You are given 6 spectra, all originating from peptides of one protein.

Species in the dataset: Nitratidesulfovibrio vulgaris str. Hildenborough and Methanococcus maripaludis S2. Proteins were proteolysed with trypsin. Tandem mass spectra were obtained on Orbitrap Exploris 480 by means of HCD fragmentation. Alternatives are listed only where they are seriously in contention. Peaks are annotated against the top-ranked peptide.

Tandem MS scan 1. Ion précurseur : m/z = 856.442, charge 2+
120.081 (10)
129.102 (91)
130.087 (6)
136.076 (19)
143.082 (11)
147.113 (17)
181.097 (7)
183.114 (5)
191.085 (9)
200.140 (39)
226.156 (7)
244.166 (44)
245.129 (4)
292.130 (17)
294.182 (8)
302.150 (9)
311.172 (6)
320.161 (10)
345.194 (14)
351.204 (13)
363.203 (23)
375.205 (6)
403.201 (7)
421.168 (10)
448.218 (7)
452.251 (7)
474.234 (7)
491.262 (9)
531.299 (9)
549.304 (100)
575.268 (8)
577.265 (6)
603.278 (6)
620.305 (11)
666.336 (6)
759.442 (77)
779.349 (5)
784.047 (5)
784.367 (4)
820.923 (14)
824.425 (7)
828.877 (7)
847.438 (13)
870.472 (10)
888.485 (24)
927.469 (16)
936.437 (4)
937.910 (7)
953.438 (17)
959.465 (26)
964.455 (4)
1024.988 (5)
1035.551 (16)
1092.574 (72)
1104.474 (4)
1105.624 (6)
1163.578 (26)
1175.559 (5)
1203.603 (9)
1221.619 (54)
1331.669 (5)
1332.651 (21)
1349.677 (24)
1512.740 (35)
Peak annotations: 147.113 y1 +K, 294.182 y2 +F, 351.204 y3 +G, 452.251 y4 +T, 549.304 y5 +P, 759.442 y7 +PL, 888.485 y8 +E, 1035.551 y9 +F, 1092.574 y10 +G, 1221.619 y11 +E, 1349.677 y12 +Q, 1512.740 y13 +Y, 820.923 y14(2+) +K, 200.140 b2 +AK, 363.203 b3 +Y, 491.262 b4 +Q, 620.305 b5 +E, 953.438 b8 +GFE, 1163.578 b10 +PL, 129.102 y1-H2O, 130.087 y1-NH3, 531.299 y5-H2O, 870.472 y8-H2O, 1203.603 y11-H2O, 1331.669 y12-H2O, 1332.651 y12-NH3, 666.336 y12-H2O(2+), 183.114 b2-NH3, 345.194 b3-H2O, 474.234 b4-NH3, 603.278 b5-NH3, 847.438 precursor-H2O(2+), 292.130 int. YQ, 403.201 int. PTGF, 120.081 immonium F, 136.076 immonium Y
Possible peptides:
* AKYQEGFEPLPTGFK - very strong

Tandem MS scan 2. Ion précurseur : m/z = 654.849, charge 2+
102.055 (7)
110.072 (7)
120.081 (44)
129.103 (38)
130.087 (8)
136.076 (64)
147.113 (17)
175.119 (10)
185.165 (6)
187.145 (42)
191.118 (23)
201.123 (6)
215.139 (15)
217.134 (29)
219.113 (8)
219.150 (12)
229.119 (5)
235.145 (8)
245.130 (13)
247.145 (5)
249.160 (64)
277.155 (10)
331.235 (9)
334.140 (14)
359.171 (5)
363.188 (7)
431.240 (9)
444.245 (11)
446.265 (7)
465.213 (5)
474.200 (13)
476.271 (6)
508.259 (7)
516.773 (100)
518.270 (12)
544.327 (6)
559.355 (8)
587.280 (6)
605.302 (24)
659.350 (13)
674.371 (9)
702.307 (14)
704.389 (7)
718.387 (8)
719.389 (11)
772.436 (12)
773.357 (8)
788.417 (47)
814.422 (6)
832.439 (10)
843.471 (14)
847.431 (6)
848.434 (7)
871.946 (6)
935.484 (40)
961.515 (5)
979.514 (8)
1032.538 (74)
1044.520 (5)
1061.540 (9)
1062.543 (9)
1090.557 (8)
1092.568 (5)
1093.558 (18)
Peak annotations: 147.113 y1 +K, 331.235 y3 +AL, 446.265 y4 +D, 674.371 y6 +DI, 788.417 y7 +N, 935.484 y8 +F, 1032.538 y9 +P, 516.773 y9(2+), 277.155 b2 +YI, 129.103 y1-H2O, 130.087 y1-NH3, 508.259 y9-NH3(2+), 249.160 a2, 201.123 int. DI-CO, 217.134 int. PF-CO, 229.119 int. DI, 245.130 int. PF, 359.171 int. PFN, 474.200 int. PFND, 587.280 int. PFNDI, 702.307 int. PFNDID, 120.081 immonium F, 136.076 immonium Y
Possible peptides:
* YIPFNDIDALK - very strong
Probably co-isolated: AFDLMYKELEISSGAQR (3+), giving 175.119 y1, 219.113 b2, 334.140 b3, 431.240 y4, 518.270 y5, 605.302 y6, 718.387 y7, 847.431 y8

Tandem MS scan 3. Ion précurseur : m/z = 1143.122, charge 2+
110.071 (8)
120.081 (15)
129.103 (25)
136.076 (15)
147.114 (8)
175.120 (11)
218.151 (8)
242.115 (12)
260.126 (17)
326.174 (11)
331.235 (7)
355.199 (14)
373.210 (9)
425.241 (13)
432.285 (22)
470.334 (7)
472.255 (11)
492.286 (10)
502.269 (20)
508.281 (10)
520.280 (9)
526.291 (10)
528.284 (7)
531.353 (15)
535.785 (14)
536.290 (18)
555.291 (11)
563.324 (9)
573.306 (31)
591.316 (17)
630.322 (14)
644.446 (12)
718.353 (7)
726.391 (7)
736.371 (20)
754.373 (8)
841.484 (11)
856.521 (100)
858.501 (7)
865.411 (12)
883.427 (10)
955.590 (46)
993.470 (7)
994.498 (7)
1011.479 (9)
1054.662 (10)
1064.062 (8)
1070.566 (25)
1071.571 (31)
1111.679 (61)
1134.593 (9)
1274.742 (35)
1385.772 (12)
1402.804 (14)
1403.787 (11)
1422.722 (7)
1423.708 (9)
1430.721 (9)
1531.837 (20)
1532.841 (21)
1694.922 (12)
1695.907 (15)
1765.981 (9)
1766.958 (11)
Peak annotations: 147.114 y1 +K, 218.151 y2 +A, 331.235 y3 +L, 432.285 y4 +T, 531.353 y5 +V, 644.446 y6 +I, 856.521 y8 +PD, 955.590 y9 +V, 1054.662 y10 +V, 1111.679 y11 +G, 1274.742 y12 +Y, 1402.804 y13 +Q, 1531.837 y14 +E, 1694.922 y15 +Y, 260.126 b3 +TGT, 373.210 b4 +L, 520.280 b5 +F, 591.316 b6 +A, 754.373 b7 +Y, 883.427 b8 +E, 1011.479 b9 +Q, 129.103 y1-H2O, 1385.772 y13-NH3, 242.115 b3-H2O, 355.199 b4-H2O, 502.269 b5-H2O, 573.306 b6-H2O, 736.371 b7-H2O, 865.411 b8-H2O, 993.470 b9-H2O, 492.286 a5, 563.324 a6, 726.391 a7, 1134.593 precursor-NH3(2+), 326.174 int. PDI, 425.241 int. VPDI, 526.291 int. PDIVT, 120.081 immonium F, 136.076 immonium Y, 1532.841 y14 M+1
Possible peptides:
* TGTLFAYEQYGVVPDIVTLAK - strong

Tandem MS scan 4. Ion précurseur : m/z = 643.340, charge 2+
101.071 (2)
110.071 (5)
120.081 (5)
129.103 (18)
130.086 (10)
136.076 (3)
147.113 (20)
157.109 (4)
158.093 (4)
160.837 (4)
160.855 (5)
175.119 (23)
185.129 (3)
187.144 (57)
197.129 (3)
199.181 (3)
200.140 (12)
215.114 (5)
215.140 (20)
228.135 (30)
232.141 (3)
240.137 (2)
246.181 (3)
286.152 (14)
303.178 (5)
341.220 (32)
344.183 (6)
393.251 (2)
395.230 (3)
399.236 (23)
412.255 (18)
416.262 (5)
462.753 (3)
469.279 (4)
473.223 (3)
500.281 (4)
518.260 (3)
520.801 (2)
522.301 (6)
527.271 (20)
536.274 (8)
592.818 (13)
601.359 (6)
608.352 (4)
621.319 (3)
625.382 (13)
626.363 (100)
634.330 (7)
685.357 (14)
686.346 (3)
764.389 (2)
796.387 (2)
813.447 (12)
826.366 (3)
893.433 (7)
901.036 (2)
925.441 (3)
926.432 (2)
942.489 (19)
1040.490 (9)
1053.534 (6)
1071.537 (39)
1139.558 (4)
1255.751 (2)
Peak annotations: 147.113 y1 +K, 246.181 y2 +V, 393.251 y3 +F, 522.301 y4 +E, 685.357 y5 +Y, 813.447 y6 +K, 942.489 y7 +E, 1071.537 y8 +E, 536.274 y8(2+), 592.818 y9(2+) +L, 215.140 b2 +TL, 344.183 b3 +E, 473.223 b4 +E, 764.389 b6 +KY, 893.433 b7 +E, 1040.490 b8 +F, 1139.558 b9 +V, 129.103 y1-H2O, 130.086 y1-NH3, 462.753 y7-H2O(2+), 1053.534 y8-H2O, 527.271 y8-H2O(2+), 197.129 b2-H2O, 187.144 a2, 634.330 precursor-H2O(2+), 120.081 immonium F, 136.076 immonium Y
Possible peptides:
* TLEEKYEFVK - very strong

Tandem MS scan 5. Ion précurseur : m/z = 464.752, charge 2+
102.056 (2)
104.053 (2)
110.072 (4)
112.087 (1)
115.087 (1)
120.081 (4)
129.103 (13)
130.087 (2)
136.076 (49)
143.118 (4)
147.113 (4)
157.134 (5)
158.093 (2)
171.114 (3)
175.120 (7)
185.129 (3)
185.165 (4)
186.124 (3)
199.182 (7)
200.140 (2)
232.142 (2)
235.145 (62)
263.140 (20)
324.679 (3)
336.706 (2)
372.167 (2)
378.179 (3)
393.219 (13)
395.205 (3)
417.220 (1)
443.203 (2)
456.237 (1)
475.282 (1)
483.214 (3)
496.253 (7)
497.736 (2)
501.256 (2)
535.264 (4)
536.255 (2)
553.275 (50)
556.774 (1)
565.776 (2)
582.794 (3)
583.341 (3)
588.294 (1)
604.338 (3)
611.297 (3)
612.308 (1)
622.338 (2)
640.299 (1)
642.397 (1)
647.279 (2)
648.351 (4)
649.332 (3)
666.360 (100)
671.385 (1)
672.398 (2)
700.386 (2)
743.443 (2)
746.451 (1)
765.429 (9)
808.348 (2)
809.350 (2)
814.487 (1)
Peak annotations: 175.120 y1 +R, 232.142 y2 +G, 395.205 y3 +Y, 496.253 y4 +T, 553.275 y5 +G, 666.360 y6 +I, 765.429 y7 +V, 263.140 b2 +YV, 158.093 y1-NH3, 378.179 y3-NH3, 535.264 y5-H2O, 648.351 y6-H2O, 649.332 y6-NH3, 324.679 y6-H2O(2+), 235.145 a2, 456.237 precursor-NH3(2+), 143.118 int. IG-CO, 171.114 int. IG, 112.087 immonium R-NH3, 136.076 immonium Y
Possible peptides:
* YVIGTYGR - very strong

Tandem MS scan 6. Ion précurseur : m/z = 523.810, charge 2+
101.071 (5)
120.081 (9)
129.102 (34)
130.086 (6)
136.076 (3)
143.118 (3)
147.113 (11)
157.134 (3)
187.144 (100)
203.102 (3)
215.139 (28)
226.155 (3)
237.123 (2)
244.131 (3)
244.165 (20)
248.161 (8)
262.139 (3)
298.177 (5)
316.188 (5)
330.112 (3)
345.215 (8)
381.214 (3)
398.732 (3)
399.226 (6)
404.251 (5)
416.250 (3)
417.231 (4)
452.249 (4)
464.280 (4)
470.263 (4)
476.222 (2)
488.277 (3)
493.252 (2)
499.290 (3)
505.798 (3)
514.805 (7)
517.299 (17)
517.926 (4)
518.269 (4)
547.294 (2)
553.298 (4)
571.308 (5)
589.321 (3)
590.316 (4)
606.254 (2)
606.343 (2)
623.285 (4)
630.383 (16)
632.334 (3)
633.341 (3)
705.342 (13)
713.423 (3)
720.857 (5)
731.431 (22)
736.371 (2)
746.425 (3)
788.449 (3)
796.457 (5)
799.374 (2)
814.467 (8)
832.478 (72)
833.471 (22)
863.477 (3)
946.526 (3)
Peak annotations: 147.113 y1 +K, 244.165 y2 +P, 345.215 y3 +T, 416.250 y4 +A, 517.299 y5 +T, 630.383 y6 +I, 731.431 y7 +T, 832.478 y8 +T, 215.139 b2 +TL, 316.188 b3 +T, 417.231 b4 +T, 129.102 y1-H2O, 130.086 y1-NH3, 226.155 y2-H2O, 499.290 y5-H2O, 713.423 y7-H2O, 814.467 y8-H2O, 464.280 y9-H2O(2+), 298.177 b3-H2O, 399.226 b4-H2O, 187.144 a2, 514.805 precursor-H2O(2+), 203.102 int. TT
Possible peptides:
* TLTTITATPK - very strong
Probably co-isolated: KDTMFIKDADGVTK (3+), giving 244.131 b2, 248.161 y2, 404.251 y4, 476.222 b4, 590.316 y6, 623.285 b5, 705.342 y7, 736.371 b6, 946.526 y9

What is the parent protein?
Acetylornithine aminotransferase (argD, Q6LY90, Methanococcus maripaludis).

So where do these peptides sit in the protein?
YVIGTYGR (16-23), TLTTITATPK (143-152), AKYQEGFEPLPTGFK (153-167), YIPFNDIDALK (168-178), TGTLFAYEQYGVVPDIVTLAK (233-253), TLEEKYEFVK (320-329).

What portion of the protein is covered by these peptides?
The coverage comes to 75 of 395 residues, or 19%.